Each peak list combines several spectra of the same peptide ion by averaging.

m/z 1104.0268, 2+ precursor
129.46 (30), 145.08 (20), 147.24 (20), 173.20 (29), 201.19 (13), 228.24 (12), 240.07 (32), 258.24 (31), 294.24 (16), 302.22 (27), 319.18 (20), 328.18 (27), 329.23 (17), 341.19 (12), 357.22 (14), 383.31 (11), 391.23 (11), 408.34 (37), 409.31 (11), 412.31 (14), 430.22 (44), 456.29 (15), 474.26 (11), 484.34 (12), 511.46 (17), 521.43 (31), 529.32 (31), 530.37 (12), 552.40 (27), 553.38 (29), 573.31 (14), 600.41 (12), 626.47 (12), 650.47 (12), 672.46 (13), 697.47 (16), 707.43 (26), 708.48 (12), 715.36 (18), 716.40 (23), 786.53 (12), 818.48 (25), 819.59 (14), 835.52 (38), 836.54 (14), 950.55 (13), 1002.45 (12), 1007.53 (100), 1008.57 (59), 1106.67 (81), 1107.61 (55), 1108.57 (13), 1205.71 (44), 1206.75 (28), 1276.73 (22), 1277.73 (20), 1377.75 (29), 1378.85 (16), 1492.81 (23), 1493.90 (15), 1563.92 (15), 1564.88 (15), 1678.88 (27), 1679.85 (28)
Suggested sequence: TAEQVDADTAVVGDQGEINFK, near certain
Modifications: none
Formula: C93H147N25O37
Matched intensity: 74%
Cleavages seen: 19 of 20
Residues whose order the peaks leave open: T1-A2
Fragment assignments: a2 at 145.08, y1 at 147.24, b2 at 173.20, y2 at 294.24, b3 at 302.22, y3-NH3 at 391.23, y3 at 408.34, y3 iso1 at 409.31, b4-H2O at 412.31, b4 at 430.22, b5-H2O at 511.46, y4 at 521.43, b5 at 529.32, b5 iso1 at 530.37, b6-H2O at 626.47, y5 at 650.47, b7-H2O at 697.47, y6 at 707.43, y6 iso1 at 708.48, b7 at 715.36, y7-NH3 at 818.48, y7-NH3 iso1 at 819.59, y7 at 835.52, y7 iso1 at 836.54, y8 at 950.55, b10 at 1002.45, y9 at 1007.53, y9 iso1 at 1008.57, y10 at 1106.67, y10 iso1 at 1107.61, y11 at 1205.71, y11 iso1 at 1206.75, y12 at 1276.73, y12 iso1 at 1277.73, y13 at 1377.75, y13 iso1 at 1378.85, y14 at 1492.81, y14 iso1 at 1493.90, y15 at 1563.92, y15 iso1 at 1564.88, y16 at 1678.88, y16 iso1 at 1679.85

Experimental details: The sample was sourced from Zea mays. Tandem mass spectra were obtained by HCD. The fragment scans are low resolution (about ±0.5 m/z).